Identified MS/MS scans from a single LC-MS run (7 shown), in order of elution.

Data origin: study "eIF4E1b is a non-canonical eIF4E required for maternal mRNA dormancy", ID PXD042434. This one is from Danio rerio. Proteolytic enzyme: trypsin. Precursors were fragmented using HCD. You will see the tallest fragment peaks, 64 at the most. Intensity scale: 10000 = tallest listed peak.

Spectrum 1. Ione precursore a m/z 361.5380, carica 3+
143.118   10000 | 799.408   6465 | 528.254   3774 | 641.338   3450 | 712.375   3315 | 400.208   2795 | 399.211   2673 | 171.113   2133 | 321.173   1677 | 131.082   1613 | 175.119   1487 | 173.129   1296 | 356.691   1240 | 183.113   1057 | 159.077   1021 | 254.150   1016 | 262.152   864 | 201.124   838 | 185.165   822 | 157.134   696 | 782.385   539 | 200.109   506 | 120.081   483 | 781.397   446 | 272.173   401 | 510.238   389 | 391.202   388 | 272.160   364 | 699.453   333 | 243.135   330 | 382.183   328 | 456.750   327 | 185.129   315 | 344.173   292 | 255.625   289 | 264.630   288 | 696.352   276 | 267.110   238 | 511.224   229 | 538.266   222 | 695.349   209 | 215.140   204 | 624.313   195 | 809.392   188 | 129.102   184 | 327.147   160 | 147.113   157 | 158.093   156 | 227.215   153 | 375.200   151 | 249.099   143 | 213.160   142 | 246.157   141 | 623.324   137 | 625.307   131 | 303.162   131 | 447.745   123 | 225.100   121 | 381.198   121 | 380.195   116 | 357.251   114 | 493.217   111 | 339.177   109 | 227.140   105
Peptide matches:
1) AVISALEHSR, firm, 99%
Mods: none; Bonds covered: 8 of 9; Species: Danio rerio
Interpreted peaks: 143.118 is a2, 799.408 is y7, 528.254 is y4, 641.338 is y5, 712.375 is y6, 400.208 is y7^2, 399.211 is y3, 171.113 is b2, 321.173 is y5^2, 131.082 is int. SA-CO, 175.119 is y1, 173.129 is int. IS-CO, 356.691 is y6^2, 183.113 is int. IS-H2O, 159.077 is int. SA, 254.150 is int. ISA-H2O, 262.152 is y2, 201.124 is int. IS, 185.165 is int. VI-CO, 157.134 is int. AL-CO, 782.385 is y7-NH3, 200.109 is y3^2, 781.397 is y7-H2O, 510.238 is y4-H2O, 391.202 is y7-H2O^2, 272.160 is int. ISA, 243.135 is int. LE, 382.183 is y3-NH3, 456.750 is y8^2, 185.129 is int. AL, 255.625 is y4-H2O^2, 264.630 is y4^2, 267.110 is int. EH, 511.224 is y4-NH3, 695.349 is y6-NH3, 215.140 is int. LE-CO, 624.313 is y5-NH3, 158.093 is y1-NH3, 249.099 is int. EH-H2O, 213.160 is int. VI, 623.324 is y5-H2O, 447.745 is y8-H2O^2, 225.100 is int. HS, 381.198 is y3-H2O, 380.195 is int. LEH

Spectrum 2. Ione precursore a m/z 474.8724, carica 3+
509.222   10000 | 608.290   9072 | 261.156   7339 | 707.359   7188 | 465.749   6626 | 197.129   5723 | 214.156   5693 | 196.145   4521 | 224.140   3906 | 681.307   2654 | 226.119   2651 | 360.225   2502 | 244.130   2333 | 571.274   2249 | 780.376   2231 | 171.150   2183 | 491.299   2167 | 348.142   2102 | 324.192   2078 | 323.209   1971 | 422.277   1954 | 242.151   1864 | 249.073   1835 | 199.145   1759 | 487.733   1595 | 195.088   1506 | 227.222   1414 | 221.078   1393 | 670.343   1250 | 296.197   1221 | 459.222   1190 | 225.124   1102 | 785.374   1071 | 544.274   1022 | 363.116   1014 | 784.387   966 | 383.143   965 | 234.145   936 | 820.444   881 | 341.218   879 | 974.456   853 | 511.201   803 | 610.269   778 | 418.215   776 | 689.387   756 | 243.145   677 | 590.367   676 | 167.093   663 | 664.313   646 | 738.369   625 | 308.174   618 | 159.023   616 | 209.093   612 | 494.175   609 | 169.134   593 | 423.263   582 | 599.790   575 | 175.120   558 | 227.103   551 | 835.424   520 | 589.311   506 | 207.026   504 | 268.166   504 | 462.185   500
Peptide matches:
1) C[+45.9877]GEIGHVAVQC[+45.9877]SK, good, 90%
Interpreted peaks: 681.307 is y6, 780.376 is y7, 487.733 is y9^2, 459.222 is y8^2, 544.274 is y10^2, 383.143 is y3, 234.145 is y2, 974.456 is y9, 511.201 is y4, 610.269 is y5, 494.175 is y4-NH3, 599.790 is y11-H2O^2, 207.026 is b2

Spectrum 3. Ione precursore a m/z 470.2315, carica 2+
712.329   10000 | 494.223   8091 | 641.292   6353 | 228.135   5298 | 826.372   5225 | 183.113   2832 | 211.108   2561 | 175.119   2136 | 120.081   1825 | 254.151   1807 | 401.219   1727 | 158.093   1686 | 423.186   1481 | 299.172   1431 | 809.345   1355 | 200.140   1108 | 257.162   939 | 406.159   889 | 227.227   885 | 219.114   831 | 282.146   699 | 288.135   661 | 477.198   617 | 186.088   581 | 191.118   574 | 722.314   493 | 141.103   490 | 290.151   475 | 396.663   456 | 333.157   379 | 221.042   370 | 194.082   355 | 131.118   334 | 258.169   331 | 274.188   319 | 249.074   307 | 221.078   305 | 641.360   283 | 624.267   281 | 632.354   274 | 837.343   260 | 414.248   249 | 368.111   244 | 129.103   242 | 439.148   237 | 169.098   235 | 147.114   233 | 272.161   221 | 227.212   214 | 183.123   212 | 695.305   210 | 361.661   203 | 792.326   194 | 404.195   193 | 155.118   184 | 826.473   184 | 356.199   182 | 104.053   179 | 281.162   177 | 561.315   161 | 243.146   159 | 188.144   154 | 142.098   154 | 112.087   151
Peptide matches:
1) LNAFAC[+45.9877]VR, good, 90%
Species: Danio rerio
Interpreted peaks: 712.329 is y6, 494.223 is y4, 641.292 is y5, 228.135 is b2, 826.372 is y7, 211.108 is b2-NH3, 175.119 is y1, 120.081 is Imm-F, 158.093 is y1-NH3, 423.186 is y3, 299.172 is b3, 809.345 is y7-NH3, 200.140 is a2, 257.162 is y2-NH3, 406.159 is y3-NH3, 219.114 is int. AF, 282.146 is b3-NH3, 477.198 is y4-NH3, 186.088 is int. NA, 191.118 is int. AF-CO, 290.151 is int. AFA, 333.157 is int. NAF, 221.042 is int. AC[+45.9877], 274.188 is y2, 249.074 is int. C[+45.9877]V, 221.078 is int. C[+45.9877]V-CO, 624.267 is y5-NH3, 368.111 is int. FAC[+45.9877], 439.148 is int. AFAC[+45.9877], 695.305 is y6-NH3, 404.195 is int. NAFA, 281.162 is b3-H2O, 112.087 is Imm-R-NH3

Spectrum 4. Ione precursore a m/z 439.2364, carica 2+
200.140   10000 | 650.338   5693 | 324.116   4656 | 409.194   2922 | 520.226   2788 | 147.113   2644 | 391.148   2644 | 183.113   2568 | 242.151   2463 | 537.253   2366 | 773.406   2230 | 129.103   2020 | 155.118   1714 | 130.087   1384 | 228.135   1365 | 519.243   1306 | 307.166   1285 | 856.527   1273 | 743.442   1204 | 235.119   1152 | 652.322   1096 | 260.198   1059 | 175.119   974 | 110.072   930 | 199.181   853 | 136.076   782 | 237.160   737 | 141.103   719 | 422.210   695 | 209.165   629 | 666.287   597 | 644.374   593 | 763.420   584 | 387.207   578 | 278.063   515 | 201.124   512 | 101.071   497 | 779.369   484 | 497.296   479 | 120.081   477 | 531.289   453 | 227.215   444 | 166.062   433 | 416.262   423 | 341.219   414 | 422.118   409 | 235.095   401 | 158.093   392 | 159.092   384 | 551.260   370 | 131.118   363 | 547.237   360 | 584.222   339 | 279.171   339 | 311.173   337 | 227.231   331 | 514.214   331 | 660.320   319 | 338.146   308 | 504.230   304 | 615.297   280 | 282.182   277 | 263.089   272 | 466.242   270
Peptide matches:
1) NLLQC[+45.9877]LK, good, 90%
Species: Danio rerio
Interpreted peaks: 200.140 is a2, 650.338 is y5, 409.194 is y3, 520.226 is y4-NH3, 147.113 is y1, 391.148 is int. LQC[+45.9877], 242.151 is int. LQ, 537.253 is y4, 129.103 is y1-H2O, 130.087 is y1-NH3, 228.135 is b2, 519.243 is y4-H2O, 260.198 is y2, 763.420 is y6, 278.063 is int. QC[+45.9877], 101.071 is Imm-Q, 341.219 is b3, 235.095 is int. C[+45.9877]L-CO, 504.230 is int. LLQC[+45.9877], 263.089 is int. C[+45.9877]L

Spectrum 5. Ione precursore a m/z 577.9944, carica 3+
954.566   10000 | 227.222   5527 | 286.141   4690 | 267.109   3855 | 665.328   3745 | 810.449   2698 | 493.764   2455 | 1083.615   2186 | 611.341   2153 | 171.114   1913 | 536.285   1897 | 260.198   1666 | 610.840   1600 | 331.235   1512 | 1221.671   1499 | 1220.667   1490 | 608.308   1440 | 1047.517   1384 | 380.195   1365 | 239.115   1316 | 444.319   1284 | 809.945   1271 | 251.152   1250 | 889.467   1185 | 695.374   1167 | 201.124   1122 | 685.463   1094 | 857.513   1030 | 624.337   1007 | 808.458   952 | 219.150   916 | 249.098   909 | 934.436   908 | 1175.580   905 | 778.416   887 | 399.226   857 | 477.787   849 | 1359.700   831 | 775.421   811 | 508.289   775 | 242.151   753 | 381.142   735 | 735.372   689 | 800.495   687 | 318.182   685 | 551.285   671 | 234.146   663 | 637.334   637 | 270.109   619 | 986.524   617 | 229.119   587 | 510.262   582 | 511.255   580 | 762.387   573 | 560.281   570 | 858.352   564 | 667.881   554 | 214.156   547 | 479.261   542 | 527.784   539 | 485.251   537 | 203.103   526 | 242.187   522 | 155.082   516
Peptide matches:
1) LGDLIHEPGDLQLALK, firm, 99%
Mods: none; Bonds covered: 13 of 15; Species: Danio rerio
Interpreted peaks: 954.566 is y9, 286.141 is b3, 1083.615 is y10, 611.341 is y11^2 13C, 171.114 is b2, 260.198 is y2, 610.840 is y11^2, 331.235 is y3, 1221.671 is y11 13C, 1220.667 is y11, 1047.517 is b10, 380.195 is int. IHE, 444.319 is y4, 809.945 is y15^2, 685.463 is y6, 857.513 is y8, 624.337 is int. PGDLQL, 778.416 is b7, 399.226 is b4, 477.787 is y9^2, 800.495 is y7, 270.109 is int. PGD, 511.255 is int. PGDLQ, 479.261 is int. DLIH, 242.187 is y2-H2O

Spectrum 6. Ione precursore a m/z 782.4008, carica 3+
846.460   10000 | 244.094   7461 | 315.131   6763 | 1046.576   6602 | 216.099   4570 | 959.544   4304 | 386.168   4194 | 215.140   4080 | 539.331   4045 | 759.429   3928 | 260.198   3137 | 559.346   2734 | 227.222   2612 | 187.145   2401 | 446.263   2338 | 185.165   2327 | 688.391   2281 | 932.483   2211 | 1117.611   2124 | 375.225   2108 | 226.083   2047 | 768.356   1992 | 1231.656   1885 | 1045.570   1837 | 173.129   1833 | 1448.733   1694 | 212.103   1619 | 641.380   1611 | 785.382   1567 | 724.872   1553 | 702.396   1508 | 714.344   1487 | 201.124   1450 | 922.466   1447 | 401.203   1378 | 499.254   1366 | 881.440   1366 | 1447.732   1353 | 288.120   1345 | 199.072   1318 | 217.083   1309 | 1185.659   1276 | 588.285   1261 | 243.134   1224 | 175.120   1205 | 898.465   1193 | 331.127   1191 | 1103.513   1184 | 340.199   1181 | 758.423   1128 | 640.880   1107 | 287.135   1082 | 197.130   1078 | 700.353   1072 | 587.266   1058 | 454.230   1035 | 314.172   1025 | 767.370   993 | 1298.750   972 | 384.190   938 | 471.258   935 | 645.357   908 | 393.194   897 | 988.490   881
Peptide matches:
1) NEAALNTALSENASLSAELADLK, firm, 99%
Mods: none; Bonds covered: 18 of 22; Species: Danio rerio
Interpreted peaks: 846.460 is y8, 244.094 is b2, 315.131 is b3, 1046.576 is y10, 216.099 is a2, 959.544 is y9, 386.168 is b4, 215.140 is int. EL-CO, 759.429 is y7, 260.198 is y2, 559.346 is y5, 446.263 is y4, 688.391 is y6, 1117.611 is y11, 375.225 is y3, 226.083 is b2-H2O, 768.356 is b8-NH3, 1231.656 is y12, 173.129 is int. LS-CO, 1448.733 is y14 13C, 785.382 is b8, 714.344 is b7, 201.124 is int. LS, 401.203 is int. ALSE, 499.254 is b5, 881.440 is b9-NH3, 1447.732 is y14, 288.120 is int. SAE, 199.072 is int. SE-H2O, 217.083 is int. SE, 243.134 is int. EL, 898.465 is b9, 331.127 is int. SEN, 287.135 is a3, 314.172 is int. AEL, 767.370 is b8-H2O, 471.258 is a5

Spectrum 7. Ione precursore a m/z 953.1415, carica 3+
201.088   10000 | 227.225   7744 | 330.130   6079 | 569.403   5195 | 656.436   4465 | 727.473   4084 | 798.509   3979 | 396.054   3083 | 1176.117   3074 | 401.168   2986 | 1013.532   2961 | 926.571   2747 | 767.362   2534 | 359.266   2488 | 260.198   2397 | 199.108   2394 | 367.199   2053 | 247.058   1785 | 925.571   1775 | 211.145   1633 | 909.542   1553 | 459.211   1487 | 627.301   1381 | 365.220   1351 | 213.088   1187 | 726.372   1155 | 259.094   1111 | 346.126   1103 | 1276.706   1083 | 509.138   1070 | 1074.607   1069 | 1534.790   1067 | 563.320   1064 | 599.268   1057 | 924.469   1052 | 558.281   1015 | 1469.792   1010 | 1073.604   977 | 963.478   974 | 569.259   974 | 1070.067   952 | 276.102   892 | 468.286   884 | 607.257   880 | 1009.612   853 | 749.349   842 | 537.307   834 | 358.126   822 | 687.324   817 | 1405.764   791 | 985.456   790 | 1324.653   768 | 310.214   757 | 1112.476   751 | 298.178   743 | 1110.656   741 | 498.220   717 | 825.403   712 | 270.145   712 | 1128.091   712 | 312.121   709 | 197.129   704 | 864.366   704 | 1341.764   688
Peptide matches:
1) AEEAPTPAPVC[+45.9877]LVEETTM[+15.9949]QAASPIVLK, good, 90%
Species: Danio rerio
Interpreted peaks: 201.088 is b2, 330.130 is b3, 569.403 is y5, 656.436 is y6, 727.473 is y7, 798.509 is y8, 401.168 is b4, 926.571 is y9, 767.362 is b8, 359.266 is y3, 260.198 is y2, 199.108 is int. PT, 367.199 is int. APTP, 211.145 is int. PI, 909.542 is y9-NH3, 459.211 is int. PVC[+45.9877]L, 627.301 is int. PAPVC[+45.9877]L, 365.220 is int. PAPV, 259.094 is int. EE, 346.126 is int. PVC[+45.9877], 1074.607 is y10 13C, 563.320 is int. PTPAPV, 599.268 is b6, 558.281 is int. PVC[+45.9877]LV, 1469.792 is y14-CH4SO, 1073.604 is y10, 963.478 is b10, 276.102 is int. M[+15.9949]Q, 1009.612 is y10-CH4SO, 749.349 is b8-H2O, 537.307 is y10^2, 687.324 is int. PVC[+45.9877]LVE, 310.214 is int. PIV, 1112.476 is b11, 298.178 is int. SPI, 1110.656 is y11-CH4SO, 498.220 is b5, 270.145 is int. APT, 312.121 is b3-H2O, 197.129 is int. PV